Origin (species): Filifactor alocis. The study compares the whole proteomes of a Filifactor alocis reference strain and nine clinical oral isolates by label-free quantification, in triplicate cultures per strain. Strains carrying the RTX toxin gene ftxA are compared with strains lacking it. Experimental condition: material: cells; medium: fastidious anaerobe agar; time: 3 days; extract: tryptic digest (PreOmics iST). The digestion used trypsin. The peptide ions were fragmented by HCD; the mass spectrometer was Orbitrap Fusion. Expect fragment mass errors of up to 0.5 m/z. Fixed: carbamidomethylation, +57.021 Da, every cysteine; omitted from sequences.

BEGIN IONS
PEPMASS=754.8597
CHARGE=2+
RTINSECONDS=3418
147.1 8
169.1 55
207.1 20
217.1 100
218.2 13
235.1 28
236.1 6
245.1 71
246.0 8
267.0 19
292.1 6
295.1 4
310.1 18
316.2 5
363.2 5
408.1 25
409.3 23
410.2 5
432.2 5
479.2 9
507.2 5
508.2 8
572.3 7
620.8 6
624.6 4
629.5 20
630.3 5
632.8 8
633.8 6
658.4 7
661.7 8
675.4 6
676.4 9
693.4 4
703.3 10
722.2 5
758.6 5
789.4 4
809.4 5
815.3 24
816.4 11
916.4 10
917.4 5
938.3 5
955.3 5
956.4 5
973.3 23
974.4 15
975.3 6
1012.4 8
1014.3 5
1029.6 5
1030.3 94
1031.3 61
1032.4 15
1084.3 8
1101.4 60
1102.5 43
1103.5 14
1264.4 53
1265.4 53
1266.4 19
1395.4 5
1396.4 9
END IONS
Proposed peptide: IMYAGGTGEGYVYK
Assignment confidence: near certain, 99%
Next best: n/a
Modifications: none | Elemental formula: C69H101N15O21S | Calculated mass: 1507.7017 Da | Precursor mass error: +2.1 ppm | Share of listed intensity explained: 68% | Backbone bonds with an ion: 11 of 13 | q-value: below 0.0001 | Protein: LPXTG-motif cell wall anchor domain protein (HMPREF0389_01336, D6GT98) | Position in protein: 327-340 | Organism: Filifactor alocis | Precursor neutral mass: 1507.705 Da | Order not shown by the fragments: G8-E9, Y11-V12
What each peak is: 147.1 -> y1, 217.1 -> a2, 245.1 -> b2, 292.1 -> y2-H2O, 310.1 -> y2, 408.1 -> b3, 479.2 -> b4, 508.2 -> a5, 572.3 -> y4, 629.5 -> y5, 632.8 -> y12++, 676.4 -> b7-H2O, 815.3 -> y7, 816.4 -> y7 isotope, 916.4 -> y8, 917.4 -> y8 isotope, 955.3 -> y9-H2O, 956.4 -> y9-NH3, 973.3 -> y9, 974.4 -> y9 isotope, 1012.4 -> y10-H2O, 1030.3 -> y10, 1031.3 -> y10 isotope, 1084.3 -> y11-NH3, 1101.4 -> y11, 1102.5 -> y11 isotope, 1264.4 -> y12, 1265.4 -> y12 isotope, 1395.4 -> y13